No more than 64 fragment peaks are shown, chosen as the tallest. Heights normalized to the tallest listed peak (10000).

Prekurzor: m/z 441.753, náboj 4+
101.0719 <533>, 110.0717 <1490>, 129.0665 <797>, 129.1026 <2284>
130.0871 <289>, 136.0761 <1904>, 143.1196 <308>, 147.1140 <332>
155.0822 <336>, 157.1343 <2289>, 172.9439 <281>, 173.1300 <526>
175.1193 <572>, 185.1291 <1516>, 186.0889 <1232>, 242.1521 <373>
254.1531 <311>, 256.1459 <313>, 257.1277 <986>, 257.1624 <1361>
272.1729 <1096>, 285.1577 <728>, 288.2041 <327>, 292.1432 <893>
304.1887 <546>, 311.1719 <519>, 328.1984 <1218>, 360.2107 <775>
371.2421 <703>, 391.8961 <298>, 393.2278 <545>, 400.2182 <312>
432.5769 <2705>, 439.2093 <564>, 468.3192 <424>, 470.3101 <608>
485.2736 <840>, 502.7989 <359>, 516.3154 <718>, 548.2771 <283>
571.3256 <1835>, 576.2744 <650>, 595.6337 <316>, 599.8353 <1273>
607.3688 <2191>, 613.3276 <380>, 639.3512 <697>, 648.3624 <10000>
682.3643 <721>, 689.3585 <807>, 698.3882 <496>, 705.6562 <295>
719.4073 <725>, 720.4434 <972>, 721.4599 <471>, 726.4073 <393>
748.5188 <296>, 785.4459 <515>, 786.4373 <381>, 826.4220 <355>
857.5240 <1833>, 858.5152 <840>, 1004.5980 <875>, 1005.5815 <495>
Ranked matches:
- IAGAGVPGHFHIHVVPR	0.99
Modified residues: none
Chemical formula: C82H126N26O18
Calculated mass: 1762.9743 Da
Matched intensity: 61%
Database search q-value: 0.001
From protein: Diadenosine tetraphosphate (Ap4A) hydrolase (SAMN02745219_00190, A0A1M6ALH2)
Location: 109-125
Measured neutral mass: 1762.983 Da
Residues the ladder does not order: I1-A2, G5-V6, F10-I12
What each peak is: int. AG-CO = 101.0719; immonium H = 110.0717; int. AG = 129.0665; int. PG = 155.0822; a(2) = 157.1343; y(1) = 175.1193; b(2) = 185.1291; int. GAG = 186.0889; b(3) = 242.1521; int. GVP = 254.1531; int. AGAG = 257.1277; y(2) = 272.1729; int. GAGV = 285.1577; int. PGH = 292.1432; y(5)++ = 304.1887; int. GVPG = 311.1719; y(3) = 371.2421; y(11)+++ = 432.5769; int. PGHF = 439.2093; y(4) = 470.3101; y(8)++ = 502.7989; y(9)++ = 571.3256; int. PGHFH = 576.2744; y(10)++ = 599.8353; y(5) = 607.3688; y(11)++ = 648.3624; int. PGHFHI = 689.3585; y(13)++ = 726.4073; b(16)-H2O++ = 786.4373

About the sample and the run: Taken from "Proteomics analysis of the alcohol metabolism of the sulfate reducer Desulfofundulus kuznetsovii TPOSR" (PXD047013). The analysed material came from Desulfofundulus sp. TPOSR. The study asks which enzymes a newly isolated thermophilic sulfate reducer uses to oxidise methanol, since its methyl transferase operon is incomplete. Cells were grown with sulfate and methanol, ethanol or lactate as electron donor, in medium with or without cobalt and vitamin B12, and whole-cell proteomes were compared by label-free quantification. Conditions of this sample: strain: TPOSR (DSM 110707); genome: GCF_011393055.1; material: cells; treatment: lactate (20 mM) as electron donor; time: mid-exponential phase. Proteolytic enzyme: trypsin. Measured on Orbitrap Exploris 480 (HCD).